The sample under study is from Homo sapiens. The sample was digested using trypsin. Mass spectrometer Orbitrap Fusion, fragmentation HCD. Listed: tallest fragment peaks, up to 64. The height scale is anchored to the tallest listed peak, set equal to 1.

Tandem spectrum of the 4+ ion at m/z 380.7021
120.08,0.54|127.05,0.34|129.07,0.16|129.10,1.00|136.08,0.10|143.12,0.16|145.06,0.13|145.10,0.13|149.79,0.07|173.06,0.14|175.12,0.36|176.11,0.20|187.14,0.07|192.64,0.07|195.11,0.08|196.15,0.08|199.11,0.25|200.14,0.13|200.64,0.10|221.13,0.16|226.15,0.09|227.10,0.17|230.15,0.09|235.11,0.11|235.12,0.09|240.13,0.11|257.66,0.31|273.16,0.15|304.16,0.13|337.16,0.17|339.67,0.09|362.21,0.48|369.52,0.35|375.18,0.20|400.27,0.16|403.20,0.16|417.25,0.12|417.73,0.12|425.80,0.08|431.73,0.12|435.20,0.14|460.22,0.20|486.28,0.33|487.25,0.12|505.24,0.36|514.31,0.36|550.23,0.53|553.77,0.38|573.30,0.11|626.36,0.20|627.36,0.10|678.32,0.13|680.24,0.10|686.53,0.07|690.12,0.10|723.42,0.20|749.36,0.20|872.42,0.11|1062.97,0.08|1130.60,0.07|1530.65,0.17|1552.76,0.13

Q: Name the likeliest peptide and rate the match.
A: TKTAQQIAKDMER
Confidence in the match: 99%
Also possible: none close

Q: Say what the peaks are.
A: 175.12 [y1], 230.15 [b2], 304.16 [y2], 339.67 [y5++], 375.18 [y6++], 431.73 [y7++], 435.20 [y3], 487.25 [y8-NH3++], 550.23 [y4], 678.32 [y5], 749.36 [y6]

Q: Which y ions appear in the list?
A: y1, y2, y3, y4, y5, y6 and y7.

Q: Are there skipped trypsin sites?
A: 2 skipped, after K2 and K9.